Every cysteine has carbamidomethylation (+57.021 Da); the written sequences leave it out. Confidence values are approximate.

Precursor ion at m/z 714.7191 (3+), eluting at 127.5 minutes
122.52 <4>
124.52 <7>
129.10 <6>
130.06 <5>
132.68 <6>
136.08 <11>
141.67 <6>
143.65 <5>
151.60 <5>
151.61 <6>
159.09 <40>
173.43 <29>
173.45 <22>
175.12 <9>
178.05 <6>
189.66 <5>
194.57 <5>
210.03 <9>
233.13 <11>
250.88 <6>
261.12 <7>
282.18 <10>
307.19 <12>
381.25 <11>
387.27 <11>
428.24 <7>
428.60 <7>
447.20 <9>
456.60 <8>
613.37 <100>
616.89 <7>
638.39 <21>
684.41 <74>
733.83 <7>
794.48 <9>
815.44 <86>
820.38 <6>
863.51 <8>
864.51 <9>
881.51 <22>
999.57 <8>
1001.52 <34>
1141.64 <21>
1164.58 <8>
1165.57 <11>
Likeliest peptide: KEPLAVVGSPYWMAPEVLR
Posterior probability: 0.99
PTMs: none
Elemental formula: C100H156N24O26S
Calculated mass: 2141.1343 Da
Error: +0.5 ppm
Matched intensity: 74%
Bond coverage: 10 of 18
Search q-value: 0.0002
Neutral mass: 2141.135 Da
Matched peaks: 136.08 imm Y | 159.09 imm W | 175.12 y1 | 233.13 int. PY-28 | 261.12 int. PY | 282.18 int. PLA | 307.19 y5^2 | 381.25 int. PLAV | 387.27 y3 | 447.20 int. PYW | 613.37 y5 | 638.39 b6 | 684.41 y6 | 794.48 b8 | 815.44 y7 | 863.51 b9-18 | 881.51 b9 | 1001.52 y8 | 1141.64 b11 | 1164.58 y9 | 1165.57 y9 M+1

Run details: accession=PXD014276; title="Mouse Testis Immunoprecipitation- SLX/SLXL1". Derived from Mus musculus. Sample details: material: testis lysate; treatment: SLX/SLXL1 antibody immunoprecipitation. Proteins were cut into peptides with trypsin. The experiment used HCD for fragmentation.